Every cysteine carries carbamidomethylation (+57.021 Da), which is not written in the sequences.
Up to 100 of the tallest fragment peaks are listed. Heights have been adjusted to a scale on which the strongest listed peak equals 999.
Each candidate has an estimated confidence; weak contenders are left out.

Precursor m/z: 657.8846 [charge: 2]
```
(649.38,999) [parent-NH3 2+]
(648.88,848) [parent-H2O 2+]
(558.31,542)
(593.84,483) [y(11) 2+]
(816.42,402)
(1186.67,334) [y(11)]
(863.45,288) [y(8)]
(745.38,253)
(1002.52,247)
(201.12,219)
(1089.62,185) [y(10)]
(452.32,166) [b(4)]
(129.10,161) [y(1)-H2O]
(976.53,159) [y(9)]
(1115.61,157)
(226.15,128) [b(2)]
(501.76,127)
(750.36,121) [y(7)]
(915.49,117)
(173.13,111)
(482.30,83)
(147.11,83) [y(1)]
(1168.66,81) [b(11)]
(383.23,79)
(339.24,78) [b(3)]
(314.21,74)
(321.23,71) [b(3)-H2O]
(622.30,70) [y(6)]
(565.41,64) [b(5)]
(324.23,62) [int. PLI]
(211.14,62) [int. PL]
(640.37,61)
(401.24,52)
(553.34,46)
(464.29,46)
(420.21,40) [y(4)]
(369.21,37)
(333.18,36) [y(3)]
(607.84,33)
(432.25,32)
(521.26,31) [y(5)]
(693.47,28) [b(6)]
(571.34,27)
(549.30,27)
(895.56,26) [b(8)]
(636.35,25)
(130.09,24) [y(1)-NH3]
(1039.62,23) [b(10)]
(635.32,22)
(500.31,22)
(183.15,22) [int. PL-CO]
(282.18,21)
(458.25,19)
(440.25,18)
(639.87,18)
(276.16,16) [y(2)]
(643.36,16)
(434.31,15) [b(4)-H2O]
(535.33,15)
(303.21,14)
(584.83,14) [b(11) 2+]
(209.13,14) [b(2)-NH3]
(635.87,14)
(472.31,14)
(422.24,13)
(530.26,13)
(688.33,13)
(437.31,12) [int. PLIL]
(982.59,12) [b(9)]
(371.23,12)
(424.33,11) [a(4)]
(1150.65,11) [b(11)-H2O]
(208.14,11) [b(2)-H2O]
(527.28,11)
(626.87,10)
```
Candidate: KPLILQTTSGEK
How sure: very high
Modified residues: none
Precursor error: -0.6 ppm
Measured neutral mass: 1313.755 Da
Order not shown by the fragments: none

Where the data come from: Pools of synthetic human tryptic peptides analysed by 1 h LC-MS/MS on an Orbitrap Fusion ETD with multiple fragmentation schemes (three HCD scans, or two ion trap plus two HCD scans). MS2 fragmentation method: HCD. Source: synthetic peptides.